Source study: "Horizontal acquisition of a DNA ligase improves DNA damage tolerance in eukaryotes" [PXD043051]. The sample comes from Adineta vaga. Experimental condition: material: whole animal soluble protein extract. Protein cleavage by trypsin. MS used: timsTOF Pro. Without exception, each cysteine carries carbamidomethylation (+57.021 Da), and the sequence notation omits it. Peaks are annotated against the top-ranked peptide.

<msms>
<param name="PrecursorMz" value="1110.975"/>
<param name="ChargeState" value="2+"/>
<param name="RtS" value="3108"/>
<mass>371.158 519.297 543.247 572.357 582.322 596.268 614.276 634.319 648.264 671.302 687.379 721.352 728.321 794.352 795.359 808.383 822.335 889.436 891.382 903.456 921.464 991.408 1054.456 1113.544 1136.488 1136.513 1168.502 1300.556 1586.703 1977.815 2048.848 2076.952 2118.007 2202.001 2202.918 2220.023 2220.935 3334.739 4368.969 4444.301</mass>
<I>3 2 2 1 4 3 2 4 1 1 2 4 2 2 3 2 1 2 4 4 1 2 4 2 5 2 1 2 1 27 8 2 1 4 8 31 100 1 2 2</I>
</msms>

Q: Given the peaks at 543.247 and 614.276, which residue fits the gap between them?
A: Gap of 71.029 observed, consistent with residue mass 71.037 for alanine (A).

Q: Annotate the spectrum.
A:
* 371.158 = int(APSD)
* 519.297 = y4
* 543.247 = b6
* 596.268 = b7-H2O
* 614.276 = b7
* 634.319 = y5
* 671.302 = b8
* 728.321 = b9
* 794.352 = y6
* 891.382 = b10
* 1054.456 = b11
* 1977.815 = y17
* 2048.848 = y18
* 2220.935 = precursor

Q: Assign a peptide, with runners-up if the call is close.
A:
1. ATAPSDAGGYYCNVCDCIVK (confidence 0.99)

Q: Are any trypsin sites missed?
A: Zero.

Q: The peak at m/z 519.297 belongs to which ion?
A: m/z 519.297 is labelled y4, which refers to the last 4 residues (CIVK), charge 1+.